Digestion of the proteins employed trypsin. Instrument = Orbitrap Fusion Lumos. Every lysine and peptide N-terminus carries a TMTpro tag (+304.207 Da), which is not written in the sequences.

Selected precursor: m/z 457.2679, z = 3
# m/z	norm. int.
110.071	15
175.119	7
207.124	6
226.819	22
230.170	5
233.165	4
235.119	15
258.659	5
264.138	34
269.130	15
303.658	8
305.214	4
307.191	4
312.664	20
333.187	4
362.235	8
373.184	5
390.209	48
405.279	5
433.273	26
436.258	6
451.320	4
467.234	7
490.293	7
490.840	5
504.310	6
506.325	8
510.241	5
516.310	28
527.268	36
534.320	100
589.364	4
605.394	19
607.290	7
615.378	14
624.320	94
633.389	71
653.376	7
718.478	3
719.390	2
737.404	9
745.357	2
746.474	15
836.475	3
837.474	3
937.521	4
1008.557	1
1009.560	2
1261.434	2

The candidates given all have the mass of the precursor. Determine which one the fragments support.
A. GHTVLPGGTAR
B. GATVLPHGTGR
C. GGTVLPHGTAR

The answer is B. The counts of b and y ions that match are 4 for A, 16 for B and 3 for C.

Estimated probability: 0.99
Annotation: 534.320 is b(3); 624.320 is y(6); 633.389 is b(4); 390.209 is y(4); 527.268 is y(5); 264.138 is y(5)^2; 516.310 is b(3)-H2O; 433.273 is b(2); 312.664 is y(6)^2; 605.394 is a(4); 235.119 is int. PH; 110.071 is imm. H; 746.474 is b(5); 615.378 is b(4)-H2O; 737.404 is y(7); 506.325 is a(3); 362.235 is b(1); 303.658 is y(6)-H2O^2; 175.119 is y(1); 607.290 is y(6)-NH3; 207.124 is int. PH-CO; 405.279 is a(2); 510.241 is y(5)-NH3; 373.184 is y(4)-NH3; 305.214 is intact tag; 333.187 is y(3); 937.521 is y(9); 836.475 is y(8); 718.478 is a(5); 719.390 is y(7)-H2O; 1008.557 is y(10)